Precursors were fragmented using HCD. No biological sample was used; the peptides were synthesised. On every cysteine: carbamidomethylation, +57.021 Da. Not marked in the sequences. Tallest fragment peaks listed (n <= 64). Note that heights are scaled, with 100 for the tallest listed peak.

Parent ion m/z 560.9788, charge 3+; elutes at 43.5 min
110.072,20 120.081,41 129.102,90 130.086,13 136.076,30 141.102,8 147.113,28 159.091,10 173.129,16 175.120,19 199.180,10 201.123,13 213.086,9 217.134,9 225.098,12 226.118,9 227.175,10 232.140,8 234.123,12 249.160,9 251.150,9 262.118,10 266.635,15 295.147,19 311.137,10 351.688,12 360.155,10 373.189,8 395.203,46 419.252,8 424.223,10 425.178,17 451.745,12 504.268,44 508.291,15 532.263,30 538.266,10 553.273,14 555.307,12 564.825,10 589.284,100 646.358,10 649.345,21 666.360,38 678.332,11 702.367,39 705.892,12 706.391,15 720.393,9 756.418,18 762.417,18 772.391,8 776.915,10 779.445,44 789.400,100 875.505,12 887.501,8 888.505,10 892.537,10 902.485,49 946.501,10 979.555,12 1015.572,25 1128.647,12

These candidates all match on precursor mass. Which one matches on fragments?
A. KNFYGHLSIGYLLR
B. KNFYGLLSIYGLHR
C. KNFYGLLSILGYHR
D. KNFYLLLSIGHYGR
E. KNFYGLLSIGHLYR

The peptide is KNFYLLLSIGHYGR (D). Per candidate, the matched b and y ions number 6 for A, 6 for B, 8 for C, 23 for D and 6 for E.

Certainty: 99%
Assignments: y(1) 175.120, y(2) 232.140, y(3) 395.203, y(4) 532.263, y(4)++ 266.635, y(5) 589.284, y(5)++ 295.147, y(6) 702.367, y(6)++ 351.688, y(7) 789.400, y(8) 902.485, y(8)++ 451.745, y(9) 1015.572, y(9)++ 508.291, y(10) 1128.647, y(10)++ 564.825, y(11)++ 646.358, y(13)++ 776.915, b(4) 553.273, b(5) 666.360, b(6) 779.445, b(7) 892.537, b(8) 979.555, b(2)-NH3 226.118, b(3)-NH3 373.189, b(6)-NH3 762.417, b(7)-NH3 875.505, prec-NH3+++ 555.307, int(LS-CO) 173.129, int(LL-CO) 199.180, int(LS) 201.123, int(LL) 227.175, int(NF-CO) 234.123, int(NF) 262.118, int(FY) 311.137, int(FYL) 424.223, int(NFY) 425.178, int(NFYL) 538.266, immonium H 110.072, immonium F 120.081, immonium Y 136.076